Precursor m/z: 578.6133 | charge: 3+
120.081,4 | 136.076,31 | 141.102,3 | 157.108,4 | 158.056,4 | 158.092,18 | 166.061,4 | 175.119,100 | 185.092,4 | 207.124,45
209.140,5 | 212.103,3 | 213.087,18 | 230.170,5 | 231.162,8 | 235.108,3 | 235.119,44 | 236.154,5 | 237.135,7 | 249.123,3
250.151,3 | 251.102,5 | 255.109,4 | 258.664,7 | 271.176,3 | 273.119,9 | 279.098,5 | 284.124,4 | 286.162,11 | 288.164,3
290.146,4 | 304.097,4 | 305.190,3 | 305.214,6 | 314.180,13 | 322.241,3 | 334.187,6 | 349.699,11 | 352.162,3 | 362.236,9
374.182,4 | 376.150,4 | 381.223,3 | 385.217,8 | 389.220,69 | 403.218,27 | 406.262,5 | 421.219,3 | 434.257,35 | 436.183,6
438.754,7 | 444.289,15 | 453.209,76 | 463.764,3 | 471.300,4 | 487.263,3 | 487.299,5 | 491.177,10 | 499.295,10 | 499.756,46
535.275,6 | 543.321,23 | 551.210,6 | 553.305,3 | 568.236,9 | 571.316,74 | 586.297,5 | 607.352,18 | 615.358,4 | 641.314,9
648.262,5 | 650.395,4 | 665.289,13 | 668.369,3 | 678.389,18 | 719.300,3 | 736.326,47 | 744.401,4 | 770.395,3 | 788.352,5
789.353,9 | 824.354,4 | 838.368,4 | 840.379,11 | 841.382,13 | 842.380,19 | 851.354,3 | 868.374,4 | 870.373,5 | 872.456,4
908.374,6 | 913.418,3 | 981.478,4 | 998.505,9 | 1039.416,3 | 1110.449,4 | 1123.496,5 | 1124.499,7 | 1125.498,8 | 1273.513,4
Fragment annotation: 175.119 -> y1 +R, 290.146 -> y2 +D, 453.209 -> y3 +Y, 568.236 -> y4 +D, 665.289 -> y5 +P, 736.326 -> y6 +A, 851.354 -> y7 +D, 908.374 -> y8 +G, 1039.416 -> y9 +M, 1110.449 -> y10 +A, 1273.513 -> y11 +Y, 231.162 -> b1^2+ +(tmtpro)-R, 998.505 -> b6, 499.756 -> b6^2+, 535.275 -> b7^2+ +A, 641.314 -> b9^2+ +PD, 157.108 -> y1-H2O, 158.092 -> y1-NH3, 273.119 -> y2-NH3, 436.183 -> y3-NH3, 551.210 -> y4-NH3, 648.262 -> y5-NH3, 719.300 -> y6-NH3, 607.352 -> b2-NH3, 678.389 -> b3-NH3, 981.478 -> b6-NH3, 284.124 -> DAP internal, 304.097 -> MGD internal, 376.150 -> PDY internal, 491.177 -> PDYD internal, 136.076 -> immonium Y, 305.214 -> intact tag
Top hit: (tmtpro)-RYAMGDAPDYDR, secure
PTMs: a TMTpro tag on the N-terminus | Molecular formula: C68[13C]7H113N19[15N]2O24S | Mass error: +1.0 ppm | Backbone bonds with an ion: 11 of 11 | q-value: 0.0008 | Observed mass: 1732.818 Da

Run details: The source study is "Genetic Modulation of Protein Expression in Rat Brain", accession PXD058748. Sample origin: Rattus norvegicus. Sample details: material: whole brain. Cleavage enzyme: trypsin. Instrument: Orbitrap Fusion, HCD.